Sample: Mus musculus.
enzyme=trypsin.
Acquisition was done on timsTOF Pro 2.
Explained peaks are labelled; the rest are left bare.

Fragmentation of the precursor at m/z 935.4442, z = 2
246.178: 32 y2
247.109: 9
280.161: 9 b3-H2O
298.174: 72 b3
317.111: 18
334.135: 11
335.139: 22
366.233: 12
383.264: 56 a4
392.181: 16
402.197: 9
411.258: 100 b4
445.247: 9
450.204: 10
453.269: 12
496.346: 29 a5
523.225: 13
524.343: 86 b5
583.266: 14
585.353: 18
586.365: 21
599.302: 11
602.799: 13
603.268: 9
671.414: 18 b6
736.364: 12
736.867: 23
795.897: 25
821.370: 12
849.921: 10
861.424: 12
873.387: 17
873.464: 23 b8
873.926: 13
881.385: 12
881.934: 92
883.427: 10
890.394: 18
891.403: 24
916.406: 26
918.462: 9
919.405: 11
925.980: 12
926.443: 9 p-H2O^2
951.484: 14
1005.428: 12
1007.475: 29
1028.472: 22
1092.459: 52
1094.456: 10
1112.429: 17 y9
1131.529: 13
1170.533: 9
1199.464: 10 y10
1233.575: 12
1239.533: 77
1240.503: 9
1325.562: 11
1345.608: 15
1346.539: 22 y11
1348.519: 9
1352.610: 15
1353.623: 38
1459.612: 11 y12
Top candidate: SPLIIFSDC(cam)NM(diox)ENAVK
ID confidence: unlikely
Measured neutral mass: 1868.874 Da